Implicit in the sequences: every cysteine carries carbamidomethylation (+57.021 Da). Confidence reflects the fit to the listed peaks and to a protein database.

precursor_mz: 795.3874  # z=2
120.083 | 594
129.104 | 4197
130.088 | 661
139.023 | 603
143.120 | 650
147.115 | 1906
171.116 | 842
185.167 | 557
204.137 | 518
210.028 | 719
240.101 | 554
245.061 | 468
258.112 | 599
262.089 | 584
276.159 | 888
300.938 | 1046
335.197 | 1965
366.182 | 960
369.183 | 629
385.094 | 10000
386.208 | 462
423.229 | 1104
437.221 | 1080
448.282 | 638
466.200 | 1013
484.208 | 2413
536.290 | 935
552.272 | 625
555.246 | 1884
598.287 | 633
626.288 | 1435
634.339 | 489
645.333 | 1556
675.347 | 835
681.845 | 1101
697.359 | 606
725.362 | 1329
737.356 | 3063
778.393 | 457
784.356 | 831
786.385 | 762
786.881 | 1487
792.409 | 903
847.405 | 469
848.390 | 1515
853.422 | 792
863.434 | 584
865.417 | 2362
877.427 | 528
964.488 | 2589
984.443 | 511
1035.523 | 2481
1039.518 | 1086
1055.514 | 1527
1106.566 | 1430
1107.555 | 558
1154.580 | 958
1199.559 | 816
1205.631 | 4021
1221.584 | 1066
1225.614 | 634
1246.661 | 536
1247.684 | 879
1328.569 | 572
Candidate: (-17.03)-QEKDAAVQGQEFEK
Certainty: high, 99%
Modified residues: cyclisation to pyroglutamate on the N-terminus | Error: +14.7 ppm | Intensity explained: 49% | Bond coverage: 11 of 13 | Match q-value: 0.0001 | Neutral mass: 1588.760 Da | Residues whose order the peaks leave open: Q1-E2, G9-Q10
Peak annotations:
120.083 | 594 [F immonium]
129.104 | 4197 [y(1)-H2O]
130.088 | 661 [y(1)-NH3]
139.023 | 603 [n/a]
143.120 | 650 [n/a]
147.115 | 1906 [y(1)]
171.116 | 842 [n/a]
185.167 | 557 [n/a]
204.137 | 518 [n/a]
210.028 | 719 [n/a]
240.101 | 554 [n/a]
245.061 | 468 [n/a]
258.112 | 599 [DAA internal]
262.089 | 584 [n/a]
276.159 | 888 [y(2)]
300.938 | 1046 [n/a]
335.197 | 1965 [n/a]
366.182 | 960 [n/a]
369.183 | 629 [b(3)]
385.094 | 10000 [n/a]
386.208 | 462 [KDAA internal]
423.229 | 1104 [y(3)]
437.221 | 1080 [n/a]
448.282 | 638 [n/a]
466.200 | 1013 [b(4)-H2O]
484.208 | 2413 [b(4)]
536.290 | 935 [n/a]
552.272 | 625 [y(4)]
555.246 | 1884 [b(5)]
598.287 | 633 [a(6)]
626.288 | 1435 [b(6)]
634.339 | 489 [n/a]
645.333 | 1556 [n/a]
675.347 | 835 [y(12)^2+]
681.845 | 1101 [n/a]
697.359 | 606 [a(7)]
725.362 | 1329 [b(7)]
737.356 | 3063 [y(6)]
778.393 | 457 [n/a]
784.356 | 831 [n/a]
786.385 | 762 [precursor-H2O^2+]
786.881 | 1487 [precursor-NH3^2+]
792.409 | 903 [n/a]
847.405 | 469 [y(7)-H2O]
848.390 | 1515 [y(7)-NH3]
853.422 | 792 [b(8)]
863.434 | 584 [n/a]
865.417 | 2362 [y(7)]
877.427 | 528 [n/a]
964.488 | 2589 [y(8)]
984.443 | 511 [n/a]
1035.523 | 2481 [y(9)]
1039.518 | 1086 [n/a]
1055.514 | 1527 [n/a]
1106.566 | 1430 [y(10)]
1107.555 | 558 [n/a]
1154.580 | 958 [n/a]
1199.559 | 816 [n/a]
1205.631 | 4021 [n/a]
1221.584 | 1066 [y(11)]
1225.614 | 634 [n/a]
1246.661 | 536 [n/a]
1247.684 | 879 [n/a]
1328.569 | 572 [n/a]

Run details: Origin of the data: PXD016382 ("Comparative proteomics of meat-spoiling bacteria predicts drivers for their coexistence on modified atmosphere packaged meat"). Experimental condition: material: bacterial cells; medium: meat simulation medium; time: exponential growth phase. Enzymatic digestion was performed using trypsin. Which instrument and fragmentation? Q Exactive HF-X and HCD.